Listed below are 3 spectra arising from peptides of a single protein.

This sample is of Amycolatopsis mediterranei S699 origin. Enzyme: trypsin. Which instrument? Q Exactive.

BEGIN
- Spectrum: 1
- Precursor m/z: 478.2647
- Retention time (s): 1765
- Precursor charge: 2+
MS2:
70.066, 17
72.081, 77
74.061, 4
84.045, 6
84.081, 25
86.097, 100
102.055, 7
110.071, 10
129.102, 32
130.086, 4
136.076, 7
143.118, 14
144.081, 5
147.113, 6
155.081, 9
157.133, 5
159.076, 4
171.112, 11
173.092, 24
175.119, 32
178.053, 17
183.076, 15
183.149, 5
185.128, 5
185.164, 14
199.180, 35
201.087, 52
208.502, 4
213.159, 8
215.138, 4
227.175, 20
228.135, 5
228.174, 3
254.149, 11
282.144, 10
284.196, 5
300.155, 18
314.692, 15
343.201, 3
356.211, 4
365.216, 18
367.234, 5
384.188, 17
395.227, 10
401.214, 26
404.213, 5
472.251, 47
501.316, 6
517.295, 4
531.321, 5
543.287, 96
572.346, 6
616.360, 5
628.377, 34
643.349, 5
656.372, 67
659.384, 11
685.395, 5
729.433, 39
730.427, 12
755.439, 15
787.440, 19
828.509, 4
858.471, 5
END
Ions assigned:
70.07  Imm-P
72.08  Imm-V
84.05  Imm-E-H2O
86.10  Imm-L/I
102.06  a1
143.12  int AV-CO
157.13  int LA-CO
171.11  int AV
173.09  a2
175.12  y1
183.08  b2-H2O
185.13  int LA
185.16  int VL-CO
201.09  b2
213.16  int VL
282.14  b3-H2O
284.20  int AVL
300.16  b3
384.19  y3-NH3
395.23  b4-H2O
401.21  y3
472.25  y4
543.29  y5
656.37  y6
755.44  y7
Leading candidate: EAVLAAPER
ID confidence: confident, 99%

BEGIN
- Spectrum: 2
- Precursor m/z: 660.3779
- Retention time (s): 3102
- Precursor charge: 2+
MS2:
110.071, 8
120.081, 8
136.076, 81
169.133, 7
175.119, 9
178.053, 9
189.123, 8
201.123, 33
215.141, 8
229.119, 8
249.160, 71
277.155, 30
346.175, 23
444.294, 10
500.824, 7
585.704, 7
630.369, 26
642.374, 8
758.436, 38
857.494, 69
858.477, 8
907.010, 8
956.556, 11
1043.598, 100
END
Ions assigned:
136.08  Imm-Y
175.12  y1
201.12  int LS
249.16  a2
277.16  b2
346.18  b3-H2O
444.29  y4
630.37  y5
758.44  y6
857.49  y7
956.56  y8
1043.60  y9
Leading candidate: YLSVVQWGVLR
ID confidence: confident, 99%

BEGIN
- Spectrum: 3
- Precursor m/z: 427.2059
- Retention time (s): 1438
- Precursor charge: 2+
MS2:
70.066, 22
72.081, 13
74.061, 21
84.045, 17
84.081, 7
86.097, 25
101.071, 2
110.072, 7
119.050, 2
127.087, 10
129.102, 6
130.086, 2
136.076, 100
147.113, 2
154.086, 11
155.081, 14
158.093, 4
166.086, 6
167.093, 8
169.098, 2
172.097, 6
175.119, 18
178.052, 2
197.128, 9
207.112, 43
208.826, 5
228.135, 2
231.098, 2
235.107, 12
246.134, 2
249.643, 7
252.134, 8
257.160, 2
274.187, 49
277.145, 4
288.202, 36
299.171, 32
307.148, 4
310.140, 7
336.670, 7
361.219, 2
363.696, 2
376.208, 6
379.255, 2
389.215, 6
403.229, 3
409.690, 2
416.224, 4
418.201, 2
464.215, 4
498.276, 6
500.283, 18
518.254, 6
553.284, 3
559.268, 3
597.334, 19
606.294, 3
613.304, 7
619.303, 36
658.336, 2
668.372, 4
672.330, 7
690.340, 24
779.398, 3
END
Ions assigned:
72.08  Imm-V
74.06  Imm-T
84.05  Imm-E-H2O
136.08  Imm-Y
158.09  y1-NH3
175.12  y1
207.11  a2
231.10  int TE
235.11  b2
257.16  y2-NH3
274.19  y2
336.67  y6-H2O^2+
389.22  y3
418.20  precursor-H2O^2+
518.25  y4
619.30  y5
672.33  y6-H2O
690.34  y6
Leading candidate: YATEDVR
ID confidence: confident, 99%

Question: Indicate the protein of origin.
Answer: Cytochrome P450 (RAM_06750, A0A9R0NSI6).

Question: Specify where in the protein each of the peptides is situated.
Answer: EAVLAAPER (262-270), YLSVVQWGVLR (278-288), YATEDVR (289-295).

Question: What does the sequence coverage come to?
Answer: Residues covered: 27; residues in the protein: 399; coverage: 7%.